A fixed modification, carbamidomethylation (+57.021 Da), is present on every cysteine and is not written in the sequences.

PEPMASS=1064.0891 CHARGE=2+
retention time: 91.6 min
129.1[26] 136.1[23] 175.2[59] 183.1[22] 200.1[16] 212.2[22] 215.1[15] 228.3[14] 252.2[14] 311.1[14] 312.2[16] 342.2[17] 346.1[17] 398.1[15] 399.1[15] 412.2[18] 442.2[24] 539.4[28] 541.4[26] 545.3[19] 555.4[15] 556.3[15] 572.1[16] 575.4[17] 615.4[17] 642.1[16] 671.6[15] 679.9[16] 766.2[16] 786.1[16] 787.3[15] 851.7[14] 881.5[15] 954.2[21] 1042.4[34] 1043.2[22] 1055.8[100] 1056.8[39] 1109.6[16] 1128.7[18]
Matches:
1. RALAEFTVEGLATVIPFHR: fairly high, 90%
Mods: none | Molecular formula: C98H155N27O26 | Explained intensity: 26% | Bond coverage: 5 of 18 | Residues whose order the peaks leave open: R1-A2, L3-A4, F6-F17
Peaks accounted for:
m/z 175.2: y1
m/z 539.4: y4-NH3
m/z 129.1: a1
m/z 541.4: b5
m/z 442.2: y3-NH3
m/z 412.2: b4
m/z 312.2: y2
m/z 200.1: a2
m/z 228.3: b2

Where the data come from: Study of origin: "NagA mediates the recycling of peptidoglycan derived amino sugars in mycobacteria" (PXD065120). Species of origin: Mycolicibacterium smegmatis. Whole-cell proteomics of Mycobacterium smegmatis wild type and a nagA deletion mutant grown in 7H9 medium to mid-exponential phase. The study asks how loss of the GlcNAc-6-P deacetylase NagA changes cell wall related protein abundance. Sample details: material: whole cells; medium: Middlebrook 7H9; time: mid-exponential phase (OD600 0.8); genotype: nagA deletion mutant. The proteins had been digested by trypsin. Source instrument: Orbitrap Fusion. Fragment masses are of low resolution, good to about 0.5 m/z.